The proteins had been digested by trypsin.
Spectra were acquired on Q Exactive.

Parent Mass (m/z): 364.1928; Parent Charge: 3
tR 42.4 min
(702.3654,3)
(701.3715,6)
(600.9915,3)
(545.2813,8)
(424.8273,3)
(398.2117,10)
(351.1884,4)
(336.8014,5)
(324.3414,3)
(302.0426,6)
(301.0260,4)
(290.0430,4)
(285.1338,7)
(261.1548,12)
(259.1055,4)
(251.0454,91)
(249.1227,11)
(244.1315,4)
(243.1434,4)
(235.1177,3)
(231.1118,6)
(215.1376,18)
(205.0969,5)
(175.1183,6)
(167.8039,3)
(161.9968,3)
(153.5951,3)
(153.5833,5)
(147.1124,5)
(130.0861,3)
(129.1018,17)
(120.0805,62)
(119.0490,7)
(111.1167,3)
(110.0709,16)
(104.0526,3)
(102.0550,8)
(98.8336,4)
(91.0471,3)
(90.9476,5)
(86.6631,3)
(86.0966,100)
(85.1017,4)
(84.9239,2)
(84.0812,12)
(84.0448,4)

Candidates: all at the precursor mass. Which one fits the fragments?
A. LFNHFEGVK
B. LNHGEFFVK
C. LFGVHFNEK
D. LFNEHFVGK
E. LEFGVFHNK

(E)

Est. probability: 0.99
Fragment matches: 86.0966 Imm-L/I; 120.0805 Imm-F; 215.1376 a2; 129.1018 y1-H2O; 110.0709 Imm-H; 261.1548 y2; 84.0812 Imm-K-NH3; 398.2117 y3; 545.2813 y4; 102.0550 Imm-E; 285.1338 internal-FH; 701.3715 y6; 147.1124 y1; 205.0969 internal-FG; 84.0448 Imm-E-H2O; 351.1884 y6++; 243.1434 y2-H2O; 244.1315 y2-NH3; 130.0861 y1-NH3